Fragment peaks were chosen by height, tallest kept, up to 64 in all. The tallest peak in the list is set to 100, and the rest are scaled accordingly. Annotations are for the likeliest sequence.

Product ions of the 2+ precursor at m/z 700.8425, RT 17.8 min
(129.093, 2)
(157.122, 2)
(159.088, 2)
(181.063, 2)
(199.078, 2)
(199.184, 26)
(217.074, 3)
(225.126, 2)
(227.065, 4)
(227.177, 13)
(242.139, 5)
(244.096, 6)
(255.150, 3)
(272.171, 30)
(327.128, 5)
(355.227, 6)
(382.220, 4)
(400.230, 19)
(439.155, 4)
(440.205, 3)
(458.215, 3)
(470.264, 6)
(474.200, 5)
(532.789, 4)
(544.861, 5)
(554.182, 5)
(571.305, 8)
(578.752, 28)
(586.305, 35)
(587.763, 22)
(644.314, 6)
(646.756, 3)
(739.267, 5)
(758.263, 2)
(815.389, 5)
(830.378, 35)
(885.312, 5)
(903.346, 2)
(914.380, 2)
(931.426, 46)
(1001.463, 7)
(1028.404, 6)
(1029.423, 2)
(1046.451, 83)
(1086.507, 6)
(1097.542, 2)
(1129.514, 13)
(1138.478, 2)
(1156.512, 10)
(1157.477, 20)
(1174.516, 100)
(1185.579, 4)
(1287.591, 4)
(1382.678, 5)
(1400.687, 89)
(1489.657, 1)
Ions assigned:
272.171 y2+
400.230 y3+
586.305 y4+
830.378 y6+
931.426 y7+
1046.451 y8+
1174.516 y9+
587.763 y9++
1287.591 y10+
644.314 y10++
227.177 b2+
470.264 b4+
571.305 b5+
815.389 b7+
1001.463 b8+
1129.514 b9+
255.150 y2-NH3+
382.220 y3-H2O+
1029.423 y8-NH3+
1156.512 y9-H2O+
1157.477 y9-NH3+
578.752 y9-H2O++
199.184 a2+
1400.687 precursor+
Call: LIQDTEDWQPR (prob. 0.99)
Chemical formula: C61H93N17O21; Calculated monoisotopic mass: 1399.6732 Da; Error: -2.0 ppm; Intensity explained: 84%; Measured neutral mass: 1399.670 Da

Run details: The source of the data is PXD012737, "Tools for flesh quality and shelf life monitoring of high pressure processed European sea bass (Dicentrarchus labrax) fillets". The sample material stems from Dicentrarchus labrax. Experimental condition: run type: pooled QC. The digestion used trypsin. The peptides were measured on TripleTOF 5600.